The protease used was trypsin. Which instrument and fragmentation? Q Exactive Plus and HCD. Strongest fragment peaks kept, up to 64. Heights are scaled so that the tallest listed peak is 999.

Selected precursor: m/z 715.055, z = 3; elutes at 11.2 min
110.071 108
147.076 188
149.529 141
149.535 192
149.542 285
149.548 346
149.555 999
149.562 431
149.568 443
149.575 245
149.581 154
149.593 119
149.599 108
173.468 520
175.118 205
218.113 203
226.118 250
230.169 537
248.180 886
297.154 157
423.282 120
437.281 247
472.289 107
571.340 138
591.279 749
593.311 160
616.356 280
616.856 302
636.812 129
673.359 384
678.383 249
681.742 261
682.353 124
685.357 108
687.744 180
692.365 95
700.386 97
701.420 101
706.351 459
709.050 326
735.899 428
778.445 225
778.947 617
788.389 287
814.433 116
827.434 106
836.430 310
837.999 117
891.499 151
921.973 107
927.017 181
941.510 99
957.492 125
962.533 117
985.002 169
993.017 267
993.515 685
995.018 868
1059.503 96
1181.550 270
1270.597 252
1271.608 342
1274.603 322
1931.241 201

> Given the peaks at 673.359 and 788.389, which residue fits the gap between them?
The gap equals 115.030 and corresponds to aspartate (D), which has a residue mass of 115.027.

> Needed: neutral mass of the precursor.
By the relation M = (m/z − 1.00728) × 3, M is 2142.143 Da.

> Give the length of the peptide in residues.
16 residues long.

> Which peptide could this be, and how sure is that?
[TMT6plex]-ASQK[TMT6plex]PNGVDDNSPISR
P(correct): 99%
Next best: n/a

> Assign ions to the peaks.
y1	175.118
y4	472.289
y6	673.359
y7	788.389
y10	1059.503
y12	1270.597
y13++	814.433
y15++	921.973
b4++	437.281
b7++	571.340
b9++	678.383
b10++	735.899
b12++	836.430
b14++	941.510
b12-H2O++	827.434
precursor-H2O+++	709.050
tag ion	230.169
y12 13C	1271.608

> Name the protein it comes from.
Putative GATA zinc finger protein (CTHT_0039030, G0S3V6, Chaetomium thermophilum), residues 451 to 466.

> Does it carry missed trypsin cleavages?
None present.

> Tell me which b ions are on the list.
b4, b7, b9, b10, b12 and b14.

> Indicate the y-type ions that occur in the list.
y1, y4, y6, y7, y10, y12, y13 and y15.